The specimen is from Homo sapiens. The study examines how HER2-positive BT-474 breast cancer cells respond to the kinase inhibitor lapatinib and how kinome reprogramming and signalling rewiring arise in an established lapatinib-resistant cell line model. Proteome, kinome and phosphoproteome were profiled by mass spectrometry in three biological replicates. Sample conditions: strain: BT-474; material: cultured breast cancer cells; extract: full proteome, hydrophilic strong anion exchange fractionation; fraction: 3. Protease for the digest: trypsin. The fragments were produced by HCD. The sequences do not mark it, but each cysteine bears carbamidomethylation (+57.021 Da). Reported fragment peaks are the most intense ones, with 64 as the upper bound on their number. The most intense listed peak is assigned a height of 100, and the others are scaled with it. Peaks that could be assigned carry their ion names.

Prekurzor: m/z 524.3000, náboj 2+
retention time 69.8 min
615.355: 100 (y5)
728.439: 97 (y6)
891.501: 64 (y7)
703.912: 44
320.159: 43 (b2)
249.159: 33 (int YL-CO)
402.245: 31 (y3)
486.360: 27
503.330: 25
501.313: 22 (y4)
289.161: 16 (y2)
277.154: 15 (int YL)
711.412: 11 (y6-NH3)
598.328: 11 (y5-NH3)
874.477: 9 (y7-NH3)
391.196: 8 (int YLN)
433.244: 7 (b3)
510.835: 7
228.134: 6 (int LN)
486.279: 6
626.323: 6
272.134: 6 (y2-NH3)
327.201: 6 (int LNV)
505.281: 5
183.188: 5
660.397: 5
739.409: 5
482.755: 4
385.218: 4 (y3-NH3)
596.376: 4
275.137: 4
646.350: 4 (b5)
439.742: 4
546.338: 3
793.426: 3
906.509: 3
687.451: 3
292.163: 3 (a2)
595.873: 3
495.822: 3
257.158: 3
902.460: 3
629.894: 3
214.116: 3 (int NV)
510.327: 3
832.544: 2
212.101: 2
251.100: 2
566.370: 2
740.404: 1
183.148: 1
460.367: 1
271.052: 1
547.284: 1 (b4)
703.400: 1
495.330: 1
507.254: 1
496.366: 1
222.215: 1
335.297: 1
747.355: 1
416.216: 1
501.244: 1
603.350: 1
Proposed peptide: [Carbamyl]-LYLNVLNR (very strong)
Chemical formula: C47H78N14O13
Monoisotopic mass: 1046.5873 Da
Error: -1.7 ppm
Intensity explained: 71%
Source protein: Mitochondrial-processing peptidase subunit alpha (PMPCA, Q10713)
Location: 363-370
Observed mass: 1046.585 Da
Order taken from the database: N7-R8